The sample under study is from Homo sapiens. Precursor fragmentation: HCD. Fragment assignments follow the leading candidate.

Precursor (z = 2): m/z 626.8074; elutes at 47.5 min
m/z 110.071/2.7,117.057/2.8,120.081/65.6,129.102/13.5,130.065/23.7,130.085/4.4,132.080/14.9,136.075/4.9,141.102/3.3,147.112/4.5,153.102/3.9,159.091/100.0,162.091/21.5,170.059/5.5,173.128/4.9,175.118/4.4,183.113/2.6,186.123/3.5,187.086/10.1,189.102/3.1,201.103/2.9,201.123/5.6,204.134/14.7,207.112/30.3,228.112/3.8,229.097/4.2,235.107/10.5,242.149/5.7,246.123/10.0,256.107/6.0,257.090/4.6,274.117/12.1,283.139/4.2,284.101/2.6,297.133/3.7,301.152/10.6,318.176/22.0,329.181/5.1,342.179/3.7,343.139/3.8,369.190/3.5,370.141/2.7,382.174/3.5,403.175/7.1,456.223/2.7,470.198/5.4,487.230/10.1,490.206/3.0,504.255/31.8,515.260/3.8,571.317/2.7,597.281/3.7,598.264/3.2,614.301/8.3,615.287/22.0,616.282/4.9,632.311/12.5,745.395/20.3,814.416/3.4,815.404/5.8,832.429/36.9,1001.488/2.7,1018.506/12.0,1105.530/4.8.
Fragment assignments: 159.091 -> Imm-W, 120.081 -> Imm-F, 832.429 -> y7, 504.255 -> y4, 207.112 -> a2, 318.176 -> y3, 615.287 -> y5-NH3, 745.395 -> y6, 204.134 -> y2, 129.102 -> y1-H2O, 632.311 -> y5, 274.117 -> int SW, 1018.506 -> y8, 301.152 -> y3-NH3, 235.107 -> b2, 487.230 -> y4-NH3, 246.123 -> int SW-CO, 403.175 -> b3-H2O, 256.107 -> int SW-H2O, 815.404 -> y7-NH3, 242.149 -> int LQ, 201.123 -> int SL, 329.181 -> int SLQ, 173.128 -> int SL-CO, 1105.530 -> y9, 147.112 -> y1, 130.085 -> y1-NH3, 515.260 -> int WSLQ, 186.123 -> y2-H2O, 814.416 -> y7-H2O, 490.206 -> b4-H2O, 1001.488 -> y8-NH3, 183.113 -> int SL-H2O
Possible sequences:
  FSWSLQWNGK, probability 99%
Modifications: none
Elemental formula: C60H81N15O15
Mass error: -2.7 ppm
Bond coverage: 9 of 9
Observed mass: 1251.600 Da